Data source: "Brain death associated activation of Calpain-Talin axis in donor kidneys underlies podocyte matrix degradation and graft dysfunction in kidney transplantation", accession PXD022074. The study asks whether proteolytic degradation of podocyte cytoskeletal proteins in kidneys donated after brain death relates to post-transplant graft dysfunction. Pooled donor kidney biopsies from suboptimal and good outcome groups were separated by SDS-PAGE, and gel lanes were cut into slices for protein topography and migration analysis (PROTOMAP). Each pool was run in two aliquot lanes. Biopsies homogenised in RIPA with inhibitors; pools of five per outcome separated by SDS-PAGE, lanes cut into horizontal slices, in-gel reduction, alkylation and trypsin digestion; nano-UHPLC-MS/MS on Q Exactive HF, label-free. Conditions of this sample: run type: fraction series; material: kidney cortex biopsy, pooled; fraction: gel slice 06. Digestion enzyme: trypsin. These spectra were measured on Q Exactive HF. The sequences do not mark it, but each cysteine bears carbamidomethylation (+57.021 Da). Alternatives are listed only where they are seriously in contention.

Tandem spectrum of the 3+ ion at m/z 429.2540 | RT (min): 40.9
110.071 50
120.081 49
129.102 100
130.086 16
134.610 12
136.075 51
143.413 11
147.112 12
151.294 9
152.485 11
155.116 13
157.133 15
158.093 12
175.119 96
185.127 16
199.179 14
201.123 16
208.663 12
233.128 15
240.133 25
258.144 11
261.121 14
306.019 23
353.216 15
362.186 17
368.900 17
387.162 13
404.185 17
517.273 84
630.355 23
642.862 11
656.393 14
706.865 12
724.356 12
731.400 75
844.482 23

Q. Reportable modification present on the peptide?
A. Nope.

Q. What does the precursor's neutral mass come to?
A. Mass (neutral) 1284.740 Da, computed as (m/z − 1.00728) × 3.

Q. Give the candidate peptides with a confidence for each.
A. LAEKLTILNDR (99%)

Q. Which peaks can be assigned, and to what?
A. 175.119 [y1+] | 517.273 [y4+] | 731.400 [y6+] | 240.133 [int. EK-H2O] | 630.355 [y5+] | 844.482 [y7+] | 404.185 [y3+] | 185.127 [b2+] | 157.133 [a2+] | 656.393 [b6+] | 387.162 [y3-NH3+] | 158.093 [y1-NH3+] | 258.144 [int. EK]

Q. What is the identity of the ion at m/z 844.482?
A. Ion y7+ is the peak at m/z 844.482: the last 7 residues (LTILNDR), charge 1+.

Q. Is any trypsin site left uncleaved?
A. Uncut after K4; total 1.

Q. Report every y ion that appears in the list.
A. y1, y3, y4, y5, y6 and y7.